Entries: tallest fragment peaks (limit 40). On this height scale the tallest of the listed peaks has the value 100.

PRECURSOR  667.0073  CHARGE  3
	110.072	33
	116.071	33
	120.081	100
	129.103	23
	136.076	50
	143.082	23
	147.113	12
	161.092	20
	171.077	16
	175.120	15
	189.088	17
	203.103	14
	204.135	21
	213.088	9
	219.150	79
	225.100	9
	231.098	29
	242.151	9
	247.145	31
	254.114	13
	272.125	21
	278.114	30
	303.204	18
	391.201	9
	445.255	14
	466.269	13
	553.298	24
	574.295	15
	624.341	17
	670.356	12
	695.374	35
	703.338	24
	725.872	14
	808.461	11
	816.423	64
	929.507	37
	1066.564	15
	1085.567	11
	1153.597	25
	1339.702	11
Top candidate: STTEIQSVSHIIEENGVR
Reliability: 99%
Formula: C83H139N25O32; Calculated mass: 1998.0018 Da; Mass error: -0.9 ppm; Cleavages seen: 10 of 17; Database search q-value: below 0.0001; Taxon: Neurospora crassa; Residues whose order the peaks leave open: S1-T2, T3-Q6, S7-V8, N15-V17
Assignments: y1 +R at 175.120, y4 +NGV at 445.255, y5 +E at 574.295, y6 +E at 703.338, y7 +I at 816.423, y8 +I at 929.507, y9 +H at 1066.564, y10 +S at 1153.597, y12 +SV at 1339.702, y12²⁺ at 670.356, b2 +ST at 189.088, y13-NH3²⁺ at 725.872, b2-H2O at 171.077, b3-H2O at 272.125, a2 at 161.092, Imm-H at 110.072

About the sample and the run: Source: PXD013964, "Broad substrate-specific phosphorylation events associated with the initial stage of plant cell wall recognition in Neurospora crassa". Organism: Neurospora crassa. The sample: strain: FGSC 2489; genotype: wild type; medium: Vogel's salts, pre-grown on 2% sucrose; treatment: D-xylose; dose: 2 mM; time: 2 minute. The digesting enzyme was trypsin. Tandem mass spectra were obtained on Q Exactive.